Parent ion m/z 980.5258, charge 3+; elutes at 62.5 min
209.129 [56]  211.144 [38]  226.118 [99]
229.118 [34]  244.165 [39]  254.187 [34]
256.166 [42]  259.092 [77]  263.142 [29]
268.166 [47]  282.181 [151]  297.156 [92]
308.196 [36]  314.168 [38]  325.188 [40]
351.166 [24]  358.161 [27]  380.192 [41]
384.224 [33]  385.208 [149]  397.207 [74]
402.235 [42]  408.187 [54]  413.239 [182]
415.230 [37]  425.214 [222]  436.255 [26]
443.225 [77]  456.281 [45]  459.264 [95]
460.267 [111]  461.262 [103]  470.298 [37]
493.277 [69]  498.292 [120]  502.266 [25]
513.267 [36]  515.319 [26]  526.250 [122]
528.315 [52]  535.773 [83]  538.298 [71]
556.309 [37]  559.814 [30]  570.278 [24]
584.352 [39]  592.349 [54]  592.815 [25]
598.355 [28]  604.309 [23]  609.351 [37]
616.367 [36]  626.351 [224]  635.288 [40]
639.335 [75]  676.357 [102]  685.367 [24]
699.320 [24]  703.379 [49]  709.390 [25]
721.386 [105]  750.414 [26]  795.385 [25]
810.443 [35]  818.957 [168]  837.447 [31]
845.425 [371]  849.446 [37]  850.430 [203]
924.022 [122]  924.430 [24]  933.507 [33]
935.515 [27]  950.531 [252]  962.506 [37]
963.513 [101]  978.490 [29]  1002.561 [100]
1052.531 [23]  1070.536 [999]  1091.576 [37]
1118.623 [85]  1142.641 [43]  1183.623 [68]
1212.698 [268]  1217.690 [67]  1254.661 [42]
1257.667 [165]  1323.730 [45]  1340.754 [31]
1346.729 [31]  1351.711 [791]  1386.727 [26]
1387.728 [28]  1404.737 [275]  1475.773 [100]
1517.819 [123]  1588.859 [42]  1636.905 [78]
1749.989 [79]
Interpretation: ALAEIQPNLPAVEEIPAIPQPLTEEEK (prob. 99%)
Modifications: none
Formula: C132H215N31O44
Mass error: +0.6 ppm
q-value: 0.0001
Species: Synechocystis sp.
Annotation: y5 = 635.288; y7 = 845.425; y9 = 1070.536; y9++ = 535.773; y10 = 1183.623; y11 = 1254.661; y12 = 1351.711; y12++ = 676.357; b3 = 256.166; b4 = 385.208; b5 = 498.292; b6 = 626.351; b8 = 837.447; b9 = 950.531; b11 = 1118.623; b12 = 1217.690; b13 = 1346.729; b14 = 1475.773; b15 = 1588.859; y9-H2O = 1052.531; b9-NH3 = 933.507; a5 = 470.298; a6 = 598.355; internal LP = 211.144; internal QP = 226.118; internal VE = 229.118; internal EE = 259.092; internal PAV = 268.166; internal LPA = 282.181; internal PNL = 325.188; internal VEE = 358.161; internal PAVE = 397.207; internal IPQP = 436.255; internal PNLPA = 493.277; internal PAVEE = 526.250; internal PLTEE = 570.278; internal PNLPAV = 592.349; internal PAVEEI = 639.335; internal PLTEEE = 699.320

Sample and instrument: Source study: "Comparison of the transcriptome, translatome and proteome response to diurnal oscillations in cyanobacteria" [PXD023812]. Sample: Synechocystis sp. PCC 6803 substr. GT-I. Recorded for this sample: strain: PCC 6803 substrain GT-I; material: cells; medium: BG-11; setting: turbidostat photobioreactor, artificial day-night light regime, 7% CO2. Digestion of the proteins employed trypsin. Precursors were fragmented using HCD; instrument: Q Exactive HF.